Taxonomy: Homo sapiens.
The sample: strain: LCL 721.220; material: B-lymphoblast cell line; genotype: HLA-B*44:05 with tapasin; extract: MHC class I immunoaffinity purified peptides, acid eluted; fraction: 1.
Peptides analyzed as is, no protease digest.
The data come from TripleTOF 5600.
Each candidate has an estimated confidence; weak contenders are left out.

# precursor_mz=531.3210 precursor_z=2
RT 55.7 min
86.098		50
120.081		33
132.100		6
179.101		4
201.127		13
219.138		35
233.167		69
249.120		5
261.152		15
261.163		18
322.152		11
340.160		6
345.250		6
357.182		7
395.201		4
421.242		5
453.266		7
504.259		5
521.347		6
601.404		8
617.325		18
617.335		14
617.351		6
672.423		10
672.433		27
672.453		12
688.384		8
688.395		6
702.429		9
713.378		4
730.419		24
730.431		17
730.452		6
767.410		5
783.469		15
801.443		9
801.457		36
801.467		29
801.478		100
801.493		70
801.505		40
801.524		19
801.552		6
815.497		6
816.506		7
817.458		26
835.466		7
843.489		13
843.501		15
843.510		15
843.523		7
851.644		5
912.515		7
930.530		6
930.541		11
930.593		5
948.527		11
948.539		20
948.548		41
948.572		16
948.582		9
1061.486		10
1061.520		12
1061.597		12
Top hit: LFEARIISL (prob. 99%)
Mods: none
Calculated mass: 1060.6281 Da
Explained intensity: 47%
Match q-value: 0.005
From protein: Plectin (PLEC, Q15149)
Protein positions: 3789-3797
Organism: Homo sapiens
Precursor neutral mass: 1060.627 Da
Residues the ladder does not order: none
Labelled peaks:
* 801.48 = y7
* 233.17 = a2
* 86.10 = immonium L/I
* 948.55 = y8
* 219.14 = y2
* 120.08 = immonium F
* 672.43 = y6
* 730.42 = b6
* 261.16 = b2
* 843.51 = b7
* 783.47 = y7-H2O
* 617.34 = b5
* 201.13 = y2-H2O
* 930.54 = b8
* 702.43 = a6
* 601.40 = y5
* 912.52 = b8-H2O
* 132.10 = y1